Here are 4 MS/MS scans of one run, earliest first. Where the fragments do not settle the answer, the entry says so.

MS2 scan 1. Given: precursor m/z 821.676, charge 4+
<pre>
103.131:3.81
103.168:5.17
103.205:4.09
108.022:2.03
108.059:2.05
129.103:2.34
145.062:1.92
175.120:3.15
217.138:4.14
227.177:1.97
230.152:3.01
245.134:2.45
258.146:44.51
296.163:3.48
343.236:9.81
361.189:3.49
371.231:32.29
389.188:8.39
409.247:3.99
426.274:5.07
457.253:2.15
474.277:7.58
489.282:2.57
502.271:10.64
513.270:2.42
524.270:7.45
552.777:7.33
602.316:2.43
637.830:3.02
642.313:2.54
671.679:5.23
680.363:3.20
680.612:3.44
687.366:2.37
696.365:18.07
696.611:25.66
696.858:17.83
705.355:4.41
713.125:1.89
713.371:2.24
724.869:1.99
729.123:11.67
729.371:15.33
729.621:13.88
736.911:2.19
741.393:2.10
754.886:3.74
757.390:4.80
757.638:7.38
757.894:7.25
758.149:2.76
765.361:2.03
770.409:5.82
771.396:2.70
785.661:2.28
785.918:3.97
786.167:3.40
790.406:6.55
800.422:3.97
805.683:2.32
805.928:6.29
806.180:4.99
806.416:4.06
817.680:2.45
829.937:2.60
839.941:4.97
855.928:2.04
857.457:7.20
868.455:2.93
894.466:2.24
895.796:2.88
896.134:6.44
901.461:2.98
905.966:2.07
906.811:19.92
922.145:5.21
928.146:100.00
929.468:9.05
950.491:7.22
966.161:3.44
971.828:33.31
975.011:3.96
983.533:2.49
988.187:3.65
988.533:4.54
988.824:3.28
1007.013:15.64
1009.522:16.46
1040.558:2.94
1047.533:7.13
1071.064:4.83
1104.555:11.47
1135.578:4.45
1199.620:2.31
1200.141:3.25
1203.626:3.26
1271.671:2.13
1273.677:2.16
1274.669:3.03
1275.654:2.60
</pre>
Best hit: SGIIMPDTAKEKPQEGEVVAVGPGKM[+15.9949]EKGER (99%)
Explained peaks:
175.12  y1 +R
361.19  y3 +GE
489.28  y4 +K
765.36  y6 +M[+15.9949]E
950.49  y8 +GK
1047.53  y9 +P
524.27  y9++
1104.56  y10 +G
552.78  y10++
1203.63  y11 +V
602.32  y11++
1274.67  y12 +A
637.83  y12++
687.37  y13++ +V
736.91  y14++ +V
829.94  y16++ +GE
894.47  y17++ +E
1007.01  y19++ +PQ
671.68  y19+++
1071.06  y20++ +K
1135.58  y21++ +E
757.39  y21+++
1199.62  y22++ +K
857.46  y24+++ +TA
895.80  y25+++ +D
928.15  y26+++ +P
971.83  y27+++ +M
1009.52  y28+++ +I
785.66  y29++++ +I
145.06  b2 +SG
258.15  b3 +I
371.23  b4 +I
502.27  b5 +M
1271.67  b12
983.53  y9-CH4SO
1040.56  y10-CH4SO
975.01  y19-CH4SO++
230.15  a3
343.24  a4
474.28  a5
805.68  p-CH4SO++++
217.14  IM-CO internal
227.18  II internal
245.13  IM internal
513.27  PDTAK internal
642.31  PDTAKE internal
785.92  y29++++ 13C
786.17  y29++++ 13C2
805.93  p-CH4SO++++ 13C
806.18  p-CH4SO++++ 13C2
896.13  y25+++ 13C

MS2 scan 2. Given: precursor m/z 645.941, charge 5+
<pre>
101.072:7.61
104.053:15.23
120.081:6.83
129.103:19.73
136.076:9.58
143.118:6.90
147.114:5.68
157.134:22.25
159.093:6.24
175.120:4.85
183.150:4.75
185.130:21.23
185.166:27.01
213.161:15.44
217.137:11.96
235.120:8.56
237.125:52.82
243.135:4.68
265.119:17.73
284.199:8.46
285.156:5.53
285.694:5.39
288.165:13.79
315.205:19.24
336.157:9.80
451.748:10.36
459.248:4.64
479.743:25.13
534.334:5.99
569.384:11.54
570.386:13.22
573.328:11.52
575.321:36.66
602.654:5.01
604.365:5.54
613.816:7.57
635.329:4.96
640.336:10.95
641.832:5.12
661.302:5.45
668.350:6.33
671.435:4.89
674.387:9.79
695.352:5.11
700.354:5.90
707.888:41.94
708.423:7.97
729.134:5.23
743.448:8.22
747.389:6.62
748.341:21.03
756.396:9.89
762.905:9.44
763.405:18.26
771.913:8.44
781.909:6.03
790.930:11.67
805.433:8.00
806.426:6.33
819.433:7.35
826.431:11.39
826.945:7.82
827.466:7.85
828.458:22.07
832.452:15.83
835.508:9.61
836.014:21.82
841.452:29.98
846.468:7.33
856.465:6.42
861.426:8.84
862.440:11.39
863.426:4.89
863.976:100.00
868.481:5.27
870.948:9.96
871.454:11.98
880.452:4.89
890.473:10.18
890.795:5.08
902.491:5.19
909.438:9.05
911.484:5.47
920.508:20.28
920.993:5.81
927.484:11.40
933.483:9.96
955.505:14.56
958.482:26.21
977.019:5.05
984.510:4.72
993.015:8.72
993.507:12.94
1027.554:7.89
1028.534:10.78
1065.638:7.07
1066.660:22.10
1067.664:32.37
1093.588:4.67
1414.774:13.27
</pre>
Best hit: LAMIETLDNGKPIRETTGIDVPLSSDHFR (90%)
Explained peaks:
175.12  y1 +R
459.25  y3 +HF
661.30  y5 +SD
748.34  y6 +S
861.43  y7 +L
958.48  y8 +P
479.74  y8++
185.13  b2 +LA
841.45  b15++
1027.55  b19++
832.45  b15-H2O++
157.13  a2
104.05  immonium M
120.08  immonium F
Probable second peptide in the scan: AVLDKMEAQLRPVETPMVPYPAK (4+, m/z 646.60): y1 147.11, b3 284.20, y3 315.21, y5 575.32, y6 674.39, y7 805.43

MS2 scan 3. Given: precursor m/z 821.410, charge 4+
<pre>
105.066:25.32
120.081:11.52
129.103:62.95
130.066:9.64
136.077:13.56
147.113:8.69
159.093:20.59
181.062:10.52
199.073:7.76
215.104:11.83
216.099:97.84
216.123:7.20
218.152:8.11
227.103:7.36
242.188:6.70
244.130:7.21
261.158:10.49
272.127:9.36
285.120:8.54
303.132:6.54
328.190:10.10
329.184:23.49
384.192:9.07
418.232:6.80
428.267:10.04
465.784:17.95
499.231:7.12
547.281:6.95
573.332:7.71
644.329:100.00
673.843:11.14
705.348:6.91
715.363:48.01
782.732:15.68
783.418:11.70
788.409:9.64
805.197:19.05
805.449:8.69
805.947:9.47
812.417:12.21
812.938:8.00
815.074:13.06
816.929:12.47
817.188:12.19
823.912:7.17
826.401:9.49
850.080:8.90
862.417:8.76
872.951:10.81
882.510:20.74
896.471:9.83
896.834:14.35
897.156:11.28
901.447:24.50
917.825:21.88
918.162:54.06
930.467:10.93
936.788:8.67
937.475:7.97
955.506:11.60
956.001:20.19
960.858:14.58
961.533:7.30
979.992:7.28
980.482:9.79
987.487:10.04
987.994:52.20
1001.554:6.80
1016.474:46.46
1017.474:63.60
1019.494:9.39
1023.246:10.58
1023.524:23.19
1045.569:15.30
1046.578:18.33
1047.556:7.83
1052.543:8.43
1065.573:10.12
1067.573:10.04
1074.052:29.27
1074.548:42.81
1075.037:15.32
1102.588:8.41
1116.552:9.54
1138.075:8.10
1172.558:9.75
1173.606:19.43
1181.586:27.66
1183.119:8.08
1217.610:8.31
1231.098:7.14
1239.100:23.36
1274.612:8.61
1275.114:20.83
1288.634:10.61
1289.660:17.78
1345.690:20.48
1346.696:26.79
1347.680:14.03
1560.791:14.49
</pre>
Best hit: SQIFSTAADSQTSVDVHVLQGEREMAAYNK (90%)
Explained peaks:
147.11  y1 +K
261.16  y2 +N
705.35  y12++
872.95  y15++ +VHV
930.47  y16++ +D
979.99  y17++ +V
1023.52  y18++ +S
1074.05  y19++ +T
1138.08  y20++ +Q
1181.59  y21++ +S
1239.10  y22++ +D
826.40  y22+++
1274.61  y23++ +A
850.08  y23+++
216.10  b2 +SQ
329.18  b3 +I
129.10  y1-H2O
244.13  y2-NH3
199.07  b2-NH3
788.41  b8-H2O
120.08  immonium F
136.08  immonium Y
1074.55  y19++ 13C
1275.11  y23++ 13C
Probable second peptide in the scan: VDLVAREVYGADGVDWAPEAEAK (3+, m/z 820.74): b2 215.10, y2 218.15, b3 328.19, y4 418.23, y6 644.33, y7 715.36, b8 882.51, y8 901.45, y9 1016.47, b9 1045.57, b13 1345.69

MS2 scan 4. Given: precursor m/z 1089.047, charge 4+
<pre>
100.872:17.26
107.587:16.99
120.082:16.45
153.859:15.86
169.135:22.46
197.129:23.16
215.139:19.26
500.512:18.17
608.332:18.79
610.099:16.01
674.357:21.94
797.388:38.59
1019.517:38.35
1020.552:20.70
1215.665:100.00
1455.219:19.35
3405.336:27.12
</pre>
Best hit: ELPVPMMNILNGGKHADNNVDIQEFMVMPVGAANFAEALR (60%)
Explained peaks:
1019.52  y10
1215.67  y12 +PV
608.33  y12++
215.14  a2
169.14  PV-CO internal
197.13  PV internal
120.08  immonium F

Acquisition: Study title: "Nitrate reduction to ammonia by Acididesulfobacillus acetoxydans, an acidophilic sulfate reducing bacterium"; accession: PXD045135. The sample material stems from Acididesulfobacillus acetoxydans. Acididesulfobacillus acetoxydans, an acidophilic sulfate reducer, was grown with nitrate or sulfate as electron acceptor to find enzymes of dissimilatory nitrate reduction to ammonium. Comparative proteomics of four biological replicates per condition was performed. Experimental condition: strain: DSM 29876; material: cells; medium: anoxic basal medium with glycerol and yeast extract; time: mid-exponential phase; treatment: nitrate as electron acceptor (20 mM nitrate). The protease used was trypsin. Acquisition details: instrument Orbitrap Exploris 480, fragmentation HCD.